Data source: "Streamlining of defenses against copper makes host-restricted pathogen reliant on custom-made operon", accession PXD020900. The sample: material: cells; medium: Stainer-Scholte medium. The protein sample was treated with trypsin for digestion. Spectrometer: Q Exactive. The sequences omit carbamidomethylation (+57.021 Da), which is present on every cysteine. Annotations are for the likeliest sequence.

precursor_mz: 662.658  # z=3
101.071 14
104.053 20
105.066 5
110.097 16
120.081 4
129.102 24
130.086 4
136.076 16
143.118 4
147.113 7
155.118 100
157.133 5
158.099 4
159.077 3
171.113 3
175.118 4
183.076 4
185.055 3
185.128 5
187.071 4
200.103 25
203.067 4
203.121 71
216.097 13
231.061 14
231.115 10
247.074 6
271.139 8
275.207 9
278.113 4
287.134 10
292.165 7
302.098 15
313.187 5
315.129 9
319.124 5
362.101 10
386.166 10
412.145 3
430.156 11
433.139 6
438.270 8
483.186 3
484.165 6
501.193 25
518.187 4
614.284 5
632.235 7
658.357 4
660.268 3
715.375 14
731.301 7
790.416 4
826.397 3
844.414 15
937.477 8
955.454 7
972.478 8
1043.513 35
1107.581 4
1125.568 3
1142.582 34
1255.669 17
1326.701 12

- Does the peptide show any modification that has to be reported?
  Modifications to report: none.

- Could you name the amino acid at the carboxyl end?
  Lysine (K)

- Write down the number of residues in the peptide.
  Residues: 18.

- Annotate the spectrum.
  147.113 is y(1) +K, 275.207 is y(2) +K, 438.270 is y(3) +Y, 658.357 is y(5) +GY, 715.375 is y(6) +G, 844.414 is y(7) +E, 972.478 is y(8) +Q, 1043.513 is y(9) +A, 1142.582 is y(10) +V, 1255.669 is y(11) +I, 1326.701 is y(12) +A, 231.115 is b(2) +VM, 660.268 is b(6), 731.301 is b(7) +A, 129.102 is y(1)-H2O, 130.086 is y(1)-NH3, 955.454 is y(8)-NH3, 203.121 is a(2), 143.118 is internal-VA-CO, 157.133 is internal-AI-CO, 159.077 is internal-DA-CO, 171.113 is internal-VA, 185.128 is internal-AI, 187.071 is internal-DA, 200.103 is internal-AQ, 203.067 is internal-DD-CO, 231.061 is internal-DD, 247.074 is internal-MD, 271.139 is internal-AQA, 278.113 is internal-GGY, 292.165 is internal-YK, 302.098 is internal-DDA, 313.187 is internal-QAI, 315.129 is internal-DAQ, 362.101 is internal-MDD, 386.166 is internal-DAQA, 430.156 is internal-DDAQ, 433.139 is internal-MDDA, 101.071 is imm(Q), 104.053 is imm(M), 136.076 is imm(Y)

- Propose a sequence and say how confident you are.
  VMDDAQAIVAQEGGYYKK - almost certain, 99%

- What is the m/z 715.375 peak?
  The ion at m/z 715.375 is y(6), corresponding to the last 6 residues (GGYYKK), charge 1+.

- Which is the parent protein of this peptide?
  NMT1/THI5-like protein (L490_2849, A0ABR4RBE6), residues 34 to 51.

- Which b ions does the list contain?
  b2, b6 and b7.

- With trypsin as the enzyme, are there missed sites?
  Cleavage was missed after K17, for a total of 1.